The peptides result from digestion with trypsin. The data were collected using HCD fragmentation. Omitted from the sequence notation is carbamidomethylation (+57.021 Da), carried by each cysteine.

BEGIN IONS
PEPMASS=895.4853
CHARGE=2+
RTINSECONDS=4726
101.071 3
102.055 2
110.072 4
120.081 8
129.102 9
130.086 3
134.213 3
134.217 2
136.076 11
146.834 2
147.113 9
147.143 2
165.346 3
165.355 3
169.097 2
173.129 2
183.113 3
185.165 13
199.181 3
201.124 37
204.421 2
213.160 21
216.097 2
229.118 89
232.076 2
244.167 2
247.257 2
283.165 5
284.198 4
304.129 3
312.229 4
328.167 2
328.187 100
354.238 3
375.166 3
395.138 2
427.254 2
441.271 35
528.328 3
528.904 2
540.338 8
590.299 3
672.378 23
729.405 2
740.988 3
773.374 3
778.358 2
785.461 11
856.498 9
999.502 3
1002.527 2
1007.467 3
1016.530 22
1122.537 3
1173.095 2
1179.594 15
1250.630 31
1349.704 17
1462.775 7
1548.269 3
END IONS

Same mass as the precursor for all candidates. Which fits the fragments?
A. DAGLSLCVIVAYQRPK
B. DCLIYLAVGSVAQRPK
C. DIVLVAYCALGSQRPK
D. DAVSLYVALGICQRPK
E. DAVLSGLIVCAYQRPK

DIVLVAYCALGSQRPK, choice C. Series b and y, matched ions: 3 for A, 4 for B, 16 for C, 3 for D and 3 for E.

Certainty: 99%
Matched peaks: y1 (147.113); y2 (244.167); y4 (528.328); y6 (672.378); y7 (785.461); y8 (856.498); y9 (1016.530); y10 (1179.594); y10(2+) (590.299); y11 (1250.630); y12 (1349.704); y13 (1462.775); b2 (229.118); b3 (328.187); b4 (441.271); b5 (540.338); y1-18 (129.102); y1-17 (130.086); y9-17 (999.502); a2 (201.124); int IV-28 (185.165); int IV (213.160); int SQ (216.097); int CA (232.076); int LVA (284.198); int VLV (312.229); int AYC (395.138); immonium Q (101.071); immonium Y (136.076)